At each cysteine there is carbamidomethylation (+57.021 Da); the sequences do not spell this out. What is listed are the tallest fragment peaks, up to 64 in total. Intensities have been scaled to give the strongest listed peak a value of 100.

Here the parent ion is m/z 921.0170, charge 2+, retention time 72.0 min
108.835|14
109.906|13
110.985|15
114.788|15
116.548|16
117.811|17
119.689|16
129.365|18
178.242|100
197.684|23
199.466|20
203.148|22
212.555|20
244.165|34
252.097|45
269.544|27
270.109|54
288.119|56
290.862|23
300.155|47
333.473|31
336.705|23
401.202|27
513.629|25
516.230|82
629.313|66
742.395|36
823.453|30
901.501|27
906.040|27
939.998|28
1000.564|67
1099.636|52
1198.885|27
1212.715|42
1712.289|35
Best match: [Acetyl]-SSAIDILVVDSVAALTPK 40%; another sequence or form 60%
Neutral mass: 1840.019 Da
Peak identities:
108.835|14 unknown
109.906|13 unknown
110.985|15 unknown
114.788|15 unknown
116.548|16 unknown
117.811|17 unknown
119.689|16 unknown
129.365|18 unknown
178.242|100 unknown
197.684|23 unknown
199.466|20 unknown
203.148|22 unknown
212.555|20 unknown
244.165|34 y2
252.097|45 unknown
269.544|27 unknown
270.109|54 b3-H2O
288.119|56 b3
290.862|23 unknown
300.155|47 AID internal
333.473|31 unknown
336.705|23 unknown
401.202|27 b4
513.629|25 unknown
516.230|82 b5
629.313|66 b6
742.395|36 b7
823.453|30 b8-H2O
901.501|27 y9
906.040|27 unknown
939.998|28 unknown
1000.564|67 y10
1099.636|52 y11
1198.885|27 unknown
1212.715|42 y12
1712.289|35 unknown

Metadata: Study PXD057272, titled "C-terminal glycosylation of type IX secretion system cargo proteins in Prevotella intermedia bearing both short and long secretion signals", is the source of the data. Species of origin: Prevotella intermedia ATCC 25611 = DSM 20706. The protease used was trypsin. MS used: Orbitrap Fusion Lumos.